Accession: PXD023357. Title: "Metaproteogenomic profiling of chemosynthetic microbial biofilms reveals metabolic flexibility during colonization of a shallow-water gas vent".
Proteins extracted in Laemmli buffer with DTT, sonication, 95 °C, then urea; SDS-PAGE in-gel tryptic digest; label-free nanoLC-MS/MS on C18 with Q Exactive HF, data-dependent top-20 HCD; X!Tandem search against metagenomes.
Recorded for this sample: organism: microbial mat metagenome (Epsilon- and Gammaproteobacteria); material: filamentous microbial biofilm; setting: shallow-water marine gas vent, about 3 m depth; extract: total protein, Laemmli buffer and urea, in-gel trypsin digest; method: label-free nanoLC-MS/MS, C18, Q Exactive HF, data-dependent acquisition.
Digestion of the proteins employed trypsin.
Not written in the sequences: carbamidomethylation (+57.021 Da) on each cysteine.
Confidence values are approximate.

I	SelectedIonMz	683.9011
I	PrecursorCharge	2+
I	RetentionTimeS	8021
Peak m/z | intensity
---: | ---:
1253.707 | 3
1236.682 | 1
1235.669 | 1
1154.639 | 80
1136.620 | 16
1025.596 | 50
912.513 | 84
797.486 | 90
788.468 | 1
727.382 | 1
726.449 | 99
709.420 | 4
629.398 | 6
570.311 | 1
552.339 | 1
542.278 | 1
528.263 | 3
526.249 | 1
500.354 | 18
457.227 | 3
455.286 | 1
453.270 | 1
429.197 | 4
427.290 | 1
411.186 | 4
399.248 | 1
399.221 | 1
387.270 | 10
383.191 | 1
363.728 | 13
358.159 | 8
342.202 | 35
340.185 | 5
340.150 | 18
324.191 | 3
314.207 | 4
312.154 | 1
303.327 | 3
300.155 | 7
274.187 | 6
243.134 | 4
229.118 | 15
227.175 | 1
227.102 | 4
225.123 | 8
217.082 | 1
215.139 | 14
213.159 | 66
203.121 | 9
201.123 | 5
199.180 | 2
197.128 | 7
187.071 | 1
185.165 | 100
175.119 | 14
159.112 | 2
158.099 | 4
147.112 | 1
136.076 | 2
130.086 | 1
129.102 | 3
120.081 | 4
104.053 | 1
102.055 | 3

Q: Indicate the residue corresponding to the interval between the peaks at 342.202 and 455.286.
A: Gap of 113.084 observed, consistent with residue mass 113.084 for leucine or isoleucine (L/I).

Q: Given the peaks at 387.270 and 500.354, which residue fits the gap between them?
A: The residue mass of leucine or isoleucine (L/I) is 113.084, which matches the gap of 113.084.

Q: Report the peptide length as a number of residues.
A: 12 residues in total.

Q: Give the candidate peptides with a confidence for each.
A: LVELDAPEIIVR (99%)

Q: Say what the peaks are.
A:
185.165 a2
726.449 y6
797.486 y7
912.513 y8
1154.639 y10
213.159 b2
1025.596 y9
342.202 b3
340.150 int ELD-H2O
500.354 y4
1136.620 y10-H2O
229.118 int VE
175.119 y1
215.139 int EL-CO
363.728 y6^2+
387.270 y3
225.123 int EL-H2O
358.159 int ELD
300.155 int LDA
274.187 y2
629.398 y5
201.123 int VE-CO
340.185 int PEI
243.134 int EL
709.420 y6-NH3
314.207 a3
227.102 int PE
429.197 int ELDA
102.055 E immonium
1253.707 y11
457.227 int VELD
324.191 b3-H2O
199.180 int II-CO
455.286 b4
570.311 b5
427.290 a4
399.248 y7^2+
453.270 int PEII
227.175 int II
552.339 int PEIIV
1236.682 y11-NH3
187.071 int DA

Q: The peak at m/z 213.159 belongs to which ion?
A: m/z 213.159: b2, the first 2 residues (LV), charge 1+.

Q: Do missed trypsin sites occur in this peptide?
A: Zero.

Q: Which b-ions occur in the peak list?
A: b2, b3, b4 and b5.